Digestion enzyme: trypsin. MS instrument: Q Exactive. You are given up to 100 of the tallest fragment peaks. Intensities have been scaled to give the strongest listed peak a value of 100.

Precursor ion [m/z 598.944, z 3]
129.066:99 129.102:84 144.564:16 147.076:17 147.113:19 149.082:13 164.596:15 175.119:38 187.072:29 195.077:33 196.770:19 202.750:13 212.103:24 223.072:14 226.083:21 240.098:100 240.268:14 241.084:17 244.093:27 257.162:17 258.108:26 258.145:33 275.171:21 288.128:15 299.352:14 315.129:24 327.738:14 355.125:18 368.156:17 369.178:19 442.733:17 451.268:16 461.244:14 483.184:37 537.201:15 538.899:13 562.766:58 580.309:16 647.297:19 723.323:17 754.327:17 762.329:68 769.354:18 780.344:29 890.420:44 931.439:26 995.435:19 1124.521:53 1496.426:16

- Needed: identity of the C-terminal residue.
  K (lysine).

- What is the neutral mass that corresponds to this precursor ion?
  A neutral mass of 1793.810 Da follows from (m/z − 1.00728) × 3.

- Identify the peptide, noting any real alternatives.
  EQQDAVSFKDENEQK (confidence 99%)

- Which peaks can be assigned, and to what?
  b2-H2O+ (240.10), y1-H2O+ (129.10), y6+ (762.33), y9++ (562.77), y9+ (1124.52), y7+ (890.42), b4-H2O+ (483.18), y2-NH3+ (258.15), b2+ (258.11), QDA internal (315.13), y2+ (275.17), y5+ (647.30), y1+ (147.11), y13++ (769.35), y2-H2O+ (257.16), b3-H2O+ (368.16), b2-NH3+ (241.08)

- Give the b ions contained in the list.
  b2.